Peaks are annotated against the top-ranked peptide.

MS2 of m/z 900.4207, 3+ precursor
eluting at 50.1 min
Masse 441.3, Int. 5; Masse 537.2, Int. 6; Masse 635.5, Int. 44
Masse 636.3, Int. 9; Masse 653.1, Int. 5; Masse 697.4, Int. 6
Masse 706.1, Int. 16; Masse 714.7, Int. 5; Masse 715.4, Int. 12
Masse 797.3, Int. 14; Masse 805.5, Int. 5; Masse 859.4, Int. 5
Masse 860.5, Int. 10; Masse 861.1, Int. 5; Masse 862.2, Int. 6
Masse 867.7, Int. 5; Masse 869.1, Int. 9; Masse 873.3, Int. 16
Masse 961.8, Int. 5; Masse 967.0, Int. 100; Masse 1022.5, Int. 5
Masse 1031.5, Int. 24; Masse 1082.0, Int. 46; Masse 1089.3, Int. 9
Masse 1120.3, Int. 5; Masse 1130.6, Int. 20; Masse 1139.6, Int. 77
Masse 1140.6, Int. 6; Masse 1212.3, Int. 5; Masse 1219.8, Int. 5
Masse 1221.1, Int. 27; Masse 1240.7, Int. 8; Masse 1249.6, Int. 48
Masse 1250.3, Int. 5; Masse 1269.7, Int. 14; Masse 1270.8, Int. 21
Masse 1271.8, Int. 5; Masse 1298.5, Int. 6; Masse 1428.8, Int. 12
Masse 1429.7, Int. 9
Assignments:
- 797.3: y13^2
- 967.0: y16^2 +PEI
- 1031.5: y17^2 +E
- 1139.6: y19^2 +DT
- 1221.1: y20^2 +Y
- 1249.6: y21^2 +G
- 537.2: b5
- 1219.8: b11
- 1022.5: y17-H2O^2
- 1130.6: y19-H2O^2
- 1240.7: y21-H2O^2
- 1089.3: b10-NH3
- 1082.0: y18^2 or b19^2
Likeliest peptide: NSGYDTEPEIIEETNVDRVHEPR
Match probability: 90%
Next best: none close
Elemental formula: C113H175N33O44
Theoretical neutral mass: 2698.2471 Da
Precursor error: -2.5 ppm
Explained intensity: 60%
Backbone bonds with an ion: 8 of 22
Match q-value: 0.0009
Residues whose order the peaks leave open: N1-S2, P8-I10, E12-R23

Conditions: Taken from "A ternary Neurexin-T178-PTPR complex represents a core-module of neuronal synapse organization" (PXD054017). Species listed for the study: Mus musculus and Rattus norvegicus. Sample conditions: material: brain membrane fraction; treatment: affinity purification with anti-NRX1A; method: Orbitrap Elite, CID top10. The protease used was trypsin. Ion dissociation was performed by CID. Low-resolution MS/MS; allow 0.5 m/z on fragment masses.